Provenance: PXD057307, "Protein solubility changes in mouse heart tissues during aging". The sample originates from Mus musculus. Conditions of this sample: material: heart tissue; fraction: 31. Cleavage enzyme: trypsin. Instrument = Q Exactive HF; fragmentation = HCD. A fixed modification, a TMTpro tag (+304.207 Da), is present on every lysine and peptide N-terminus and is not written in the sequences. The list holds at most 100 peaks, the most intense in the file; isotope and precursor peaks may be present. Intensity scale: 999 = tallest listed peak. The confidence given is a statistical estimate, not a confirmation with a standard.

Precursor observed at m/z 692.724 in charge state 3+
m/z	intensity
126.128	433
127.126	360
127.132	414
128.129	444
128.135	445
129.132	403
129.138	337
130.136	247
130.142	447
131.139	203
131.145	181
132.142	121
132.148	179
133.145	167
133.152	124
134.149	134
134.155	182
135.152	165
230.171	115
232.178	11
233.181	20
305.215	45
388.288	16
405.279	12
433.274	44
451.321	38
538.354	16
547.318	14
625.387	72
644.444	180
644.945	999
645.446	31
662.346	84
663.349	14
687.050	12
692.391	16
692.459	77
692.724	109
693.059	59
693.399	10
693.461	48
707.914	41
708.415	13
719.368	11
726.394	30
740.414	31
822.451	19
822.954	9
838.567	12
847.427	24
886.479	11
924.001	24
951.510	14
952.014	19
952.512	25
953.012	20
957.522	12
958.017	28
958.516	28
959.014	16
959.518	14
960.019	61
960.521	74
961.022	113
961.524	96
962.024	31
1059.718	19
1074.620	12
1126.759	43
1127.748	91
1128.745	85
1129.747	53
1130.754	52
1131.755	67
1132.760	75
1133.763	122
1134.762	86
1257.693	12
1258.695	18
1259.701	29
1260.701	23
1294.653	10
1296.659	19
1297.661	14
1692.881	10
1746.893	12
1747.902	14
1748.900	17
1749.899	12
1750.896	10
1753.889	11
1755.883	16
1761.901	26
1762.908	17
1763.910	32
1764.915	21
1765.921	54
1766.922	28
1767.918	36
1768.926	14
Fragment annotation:
  130.142 tag reporter
  128.135 tag reporter
  128.129 tag reporter
  126.128 tag reporter
  127.132 tag reporter
  129.132 tag reporter
  127.126 tag reporter
  129.138 tag reporter
  130.136 tag reporter
  131.139 tag reporter
  134.155 tag reporter
  131.145 tag reporter
  132.148 tag reporter
  133.145 tag reporter
  135.152 tag reporter
  134.149 tag reporter
  133.152 tag reporter
  132.142 tag reporter
  692.724 precursor^3
  662.346 b3
  625.387 y3
  693.059 precursor^3 13C
  305.215 tag ion
  433.274 b1
  707.914 y8^2
  451.321 y1
  740.414 y4
  726.394 b8^2
  847.427 b5
  822.451 y10^2
  538.354 y2
  663.349 b3 13C
  547.318 b2
  708.415 y8^2 13C
  687.050 precursor-NH3^3
  405.279 a1
  719.368 b4
  693.399 precursor^3 13C2
  822.954 y10^2 13C
Shortlist:
1. QNDGQGKDSSK 99%
Source protein: Bifunctional glutamate/proline--tRNA ligase (Eprs1, Q8CGC7)
Protein's organism: Mus musculus
Measured neutral mass: 2075.150 Da